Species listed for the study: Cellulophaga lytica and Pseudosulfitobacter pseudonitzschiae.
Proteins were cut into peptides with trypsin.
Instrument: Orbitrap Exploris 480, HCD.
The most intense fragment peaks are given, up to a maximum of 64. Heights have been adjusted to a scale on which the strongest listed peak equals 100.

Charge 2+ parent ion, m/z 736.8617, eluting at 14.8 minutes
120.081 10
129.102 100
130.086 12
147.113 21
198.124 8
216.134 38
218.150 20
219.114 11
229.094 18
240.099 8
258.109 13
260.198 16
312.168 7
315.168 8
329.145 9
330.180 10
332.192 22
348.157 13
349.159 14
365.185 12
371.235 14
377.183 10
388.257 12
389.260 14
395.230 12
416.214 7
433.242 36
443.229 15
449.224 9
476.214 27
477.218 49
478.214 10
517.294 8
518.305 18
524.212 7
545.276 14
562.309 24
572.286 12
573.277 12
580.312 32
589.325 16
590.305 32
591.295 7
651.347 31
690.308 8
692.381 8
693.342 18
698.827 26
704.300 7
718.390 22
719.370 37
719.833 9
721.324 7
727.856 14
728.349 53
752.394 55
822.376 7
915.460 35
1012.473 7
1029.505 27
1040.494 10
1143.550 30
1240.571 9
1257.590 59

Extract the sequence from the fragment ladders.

The uncharged mass of the precursor at m/z 736.8617 (2+) is 1471.709 Da.

For the y series, read from the C-terminus and start from water plus a proton (19.018):
y1 147.113: +128.095 = K
y2 218.150: +71.037 = A
y3 332.192: +114.042 = N
y4 433.242: +101.050 = T
y5 580.312: +147.070 = F
y6 651.347: +71.035 = A
y7 752.394: +101.047 = T
y8 915.460: +163.066 = Y
y9 1029.505: +114.045 = N
y10 1143.550: +114.045 = N
y11 1257.590: +114.040 = N
Delta (MH+ - last y): 215.13 = a gap, perhaps K + S

b series, reading in from the N-terminus, initial value a proton (1.007):
b2 216.134: +215.127 = a gap, perhaps K + S
b3 330.180: +114.046 = N
b(n) 721.324: +391.144 = a stretch of undetermined residues
b(n) 822.376: +101.052 = T
b(n) 1040.494: +218.118 = a gap, perhaps A + F

Partial sequence: [gap 215.127]NNNYTAFTNAK.

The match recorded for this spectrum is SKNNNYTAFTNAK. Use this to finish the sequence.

215.127 Da is SK, whose residues add up to 215.127.
The whole peptide comes to 1471.706 Da, against 1471.709 measured.

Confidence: 99%
Peaks accounted for: [(120.081, "imm. F"), (129.102, "y1-18"), (130.086, "y1-17"), (147.113, "y1"), (198.124, "b2-18"), (216.134, "b2"), (218.150, "y2"), (219.114, "internal AF"), (229.094, "internal NN"), (312.168, "b3-18"), (315.168, "y3-17"), (330.180, "b3"), (332.192, "y3"), (416.214, "y4-17"), (433.242, "y4"), (449.224, "y8-18^2+"), (562.309, "y5-18"), (572.286, "y10^2+"), (580.312, "y5"), (651.347, "y6"), (693.342, "y12^2+"), (704.300, "b6-17"), (721.324, "b6"), (727.856, "parent-18^2+"), (728.349, "parent-17^2+"), (752.394, "y7"), (822.376, "b7"), (915.460, "y8"), (1012.473, "y9-17"), (1029.505, "y9"), (1040.494, "b9"), (1143.550, "y10"), (1240.571, "y11-17"), (1257.590, "y11")]